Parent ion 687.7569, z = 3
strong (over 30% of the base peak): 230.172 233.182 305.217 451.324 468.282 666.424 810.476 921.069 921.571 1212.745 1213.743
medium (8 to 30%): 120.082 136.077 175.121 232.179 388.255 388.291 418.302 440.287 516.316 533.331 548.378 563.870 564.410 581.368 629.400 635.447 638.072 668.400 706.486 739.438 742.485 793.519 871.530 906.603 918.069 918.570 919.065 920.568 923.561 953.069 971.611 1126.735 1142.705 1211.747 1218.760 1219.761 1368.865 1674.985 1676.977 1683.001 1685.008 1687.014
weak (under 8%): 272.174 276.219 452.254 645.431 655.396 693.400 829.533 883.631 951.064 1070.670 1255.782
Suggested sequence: [+304.2071]-M[+15.9949]QILEGWK[+304.2071]K[+304.2071]
Confidence: fairly high
PTMs: a TMTpro tag on the N-terminus, oxidation on M1, a TMTpro tag on K8 and a TMTpro tag on K9
Formula: C76[13C]21H160N16[15N]6O23S
Calculated monoisotopic mass: 2060.2274 Da
Explained intensity: 21%
Bonds covered: 6 of 8
Source protein: NAD(P)H dehydrogenase [quinone] 1 (Nqo1, Q64669)
Measured neutral mass: 2060.249 Da
Stretches of unproven order: Q2-I3, G6-W7
Explained peaks: 305.217: cleaved tag; 451.324: y1; 452.254: b1; 516.316: b2-CH4SO; 563.870: y4^2; 629.400: b3-CH4SO; 666.424: parent-CH4SO^3; 693.400: b3; 742.485: b4-CH4SO; 871.530: b5-CH4SO; 883.631: y2; 1126.735: y4; 1255.782: y5; 1368.865: y6
Likely co-fragmented peptide: [+304.2071]-YLSAALK[+304.2071] (2+), giving 564.410: y2; 581.368: b2; 635.447: y3; 668.400: b3; 706.486: y4; 739.438: b4; 793.519: y5; 810.476: b5; 906.603: y6; 923.561: b6

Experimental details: Organism(s): Mus musculus. Sample details: run type: fraction series; material: neocortex; fraction: basic pH fraction 30. Digestion enzyme: trypsin. Fragmentation by HCD; spectra measured on Orbitrap Exploris 480.